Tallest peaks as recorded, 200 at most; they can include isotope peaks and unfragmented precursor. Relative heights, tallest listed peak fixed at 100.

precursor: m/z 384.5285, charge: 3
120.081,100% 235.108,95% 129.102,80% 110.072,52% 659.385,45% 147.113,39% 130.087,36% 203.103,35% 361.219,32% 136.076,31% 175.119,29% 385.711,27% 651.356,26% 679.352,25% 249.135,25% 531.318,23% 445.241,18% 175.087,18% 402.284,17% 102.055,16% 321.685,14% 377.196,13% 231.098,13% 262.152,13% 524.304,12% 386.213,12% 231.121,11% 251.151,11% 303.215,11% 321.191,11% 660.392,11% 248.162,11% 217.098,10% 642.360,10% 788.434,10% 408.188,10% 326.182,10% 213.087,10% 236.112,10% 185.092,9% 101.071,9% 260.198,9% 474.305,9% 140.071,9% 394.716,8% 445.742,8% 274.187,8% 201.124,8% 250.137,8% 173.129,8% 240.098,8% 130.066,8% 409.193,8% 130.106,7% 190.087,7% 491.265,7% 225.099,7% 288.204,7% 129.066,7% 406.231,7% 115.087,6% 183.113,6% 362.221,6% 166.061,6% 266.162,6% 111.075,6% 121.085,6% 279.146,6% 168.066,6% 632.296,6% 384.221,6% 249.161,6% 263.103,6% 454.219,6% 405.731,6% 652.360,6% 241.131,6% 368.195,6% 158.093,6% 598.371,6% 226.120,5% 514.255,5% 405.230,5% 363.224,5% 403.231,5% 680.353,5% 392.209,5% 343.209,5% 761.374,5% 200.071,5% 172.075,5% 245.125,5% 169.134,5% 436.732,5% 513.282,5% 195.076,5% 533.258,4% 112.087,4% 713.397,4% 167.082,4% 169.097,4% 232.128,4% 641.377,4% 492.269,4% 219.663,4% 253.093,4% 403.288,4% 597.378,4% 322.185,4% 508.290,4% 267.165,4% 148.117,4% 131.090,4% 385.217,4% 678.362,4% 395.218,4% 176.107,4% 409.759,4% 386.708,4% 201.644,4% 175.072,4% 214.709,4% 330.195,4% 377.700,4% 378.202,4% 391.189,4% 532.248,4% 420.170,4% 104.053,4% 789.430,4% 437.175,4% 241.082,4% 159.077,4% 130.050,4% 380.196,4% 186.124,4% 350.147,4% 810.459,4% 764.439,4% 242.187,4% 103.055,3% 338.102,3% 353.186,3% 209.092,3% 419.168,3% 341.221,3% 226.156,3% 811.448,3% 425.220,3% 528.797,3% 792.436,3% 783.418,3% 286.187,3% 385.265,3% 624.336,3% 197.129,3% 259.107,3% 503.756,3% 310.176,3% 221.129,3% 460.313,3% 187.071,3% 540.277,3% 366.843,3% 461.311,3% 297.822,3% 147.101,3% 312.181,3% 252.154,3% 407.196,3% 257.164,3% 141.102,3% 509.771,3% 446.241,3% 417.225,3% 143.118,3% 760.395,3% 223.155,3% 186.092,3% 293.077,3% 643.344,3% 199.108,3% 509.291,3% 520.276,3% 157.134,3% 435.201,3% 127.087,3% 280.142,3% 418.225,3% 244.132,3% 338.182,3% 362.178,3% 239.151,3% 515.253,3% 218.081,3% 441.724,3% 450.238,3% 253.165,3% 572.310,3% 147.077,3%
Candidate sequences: {"DFTEQEVRK": "near certain"}
Modifications: none
Chemical formula: C49H78N14O18
Bond coverage: 7 of 8
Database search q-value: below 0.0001
Protein: Uncharacterized protein (DPMN_064099, A0A9D4CC58)
Protein positions: 91-99
Neutral mass: 1150.564 Da
Explained peaks: [(120.081, "F immonium"), (235.108, "a2"), (129.102, "y1-H2O"), (659.385, "y5"), (147.113, "y1"), (130.087, "y1-NH3"), (531.318, "y4"), (445.241, "y7++"), (402.284, "y3"), (102.055, "E immonium"), (321.685, "y5-NH3++"), (303.215, "y2"), (321.191, "y5-H2O++"), (660.392, "y5 isotope"), (642.360, "y5-NH3"), (788.434, "y6"), (236.112, "a2 isotope"), (101.071, "Q immonium"), (394.716, "y6++"), (445.742, "y7++ isotope"), (266.162, "y4++"), (121.085, "F immonium isotope"), (263.103, "b2"), (436.732, "y7-NH3++"), (513.282, "int QEVR"), (112.087, "R-NH3 immonium"), (641.377, "y5-H2O"), (403.288, "y3 isotope"), (322.185, "y5-NH3++ isotope"), (148.117, "y1 isotope"), (131.090, "y1-NH3 isotope"), (385.217, "int EVR"), (395.218, "y6++ isotope"), (201.644, "y3++"), (330.195, "y5++"), (789.430, "y6 isotope"), (286.187, "y2-NH3"), (257.164, "y4-H2O++"), (509.771, "y8-H2O++"), (446.241, "y7++ 2nd isotope")]

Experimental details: In terms of species, the sample is from Dreissena rostriformis bugensis. Sample conditions: material: digestive gland. The proteins were cleaved with trypsin. For these measurements the instrument was Q Exactive HF-X.